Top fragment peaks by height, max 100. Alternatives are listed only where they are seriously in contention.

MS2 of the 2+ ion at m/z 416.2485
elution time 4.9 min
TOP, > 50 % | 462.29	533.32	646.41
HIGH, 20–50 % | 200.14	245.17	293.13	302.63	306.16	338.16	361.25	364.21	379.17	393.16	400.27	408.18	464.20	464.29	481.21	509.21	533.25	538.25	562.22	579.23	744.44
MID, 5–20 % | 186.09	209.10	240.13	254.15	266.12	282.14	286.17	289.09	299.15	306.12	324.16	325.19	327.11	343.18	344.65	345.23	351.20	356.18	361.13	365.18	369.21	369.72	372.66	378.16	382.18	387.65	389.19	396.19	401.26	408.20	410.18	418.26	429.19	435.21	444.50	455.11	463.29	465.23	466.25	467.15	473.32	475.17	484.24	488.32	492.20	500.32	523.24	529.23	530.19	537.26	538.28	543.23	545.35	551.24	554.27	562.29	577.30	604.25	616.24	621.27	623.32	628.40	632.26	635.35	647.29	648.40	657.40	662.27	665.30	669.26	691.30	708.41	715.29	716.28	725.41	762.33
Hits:
1. ANLATTLK (95%)
PTMs: none
Mass error: -4.5 ppm
Bonds covered: 4 of 7
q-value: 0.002
Species: Chaetomium globosum
Observed mass: 830.482 Da
Order not fixed by the main ion series: A1-N2, T6-K8
Peak identities:
b2	186.09
b3-NH3	282.14
y3	361.25
y4	462.29
y5	533.32
y6-H2O	628.40
y6	646.41

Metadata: Taxon: Chaetomium globosum. Conditions of this sample: material: secretome; medium: Mandels medium with 10 g/L arabinoxylan; extract: streptavidin bead pull-down, tryptic digest. The peptides come from proteins digested with trypsin. The instrument in this experiment was timsTOF HT.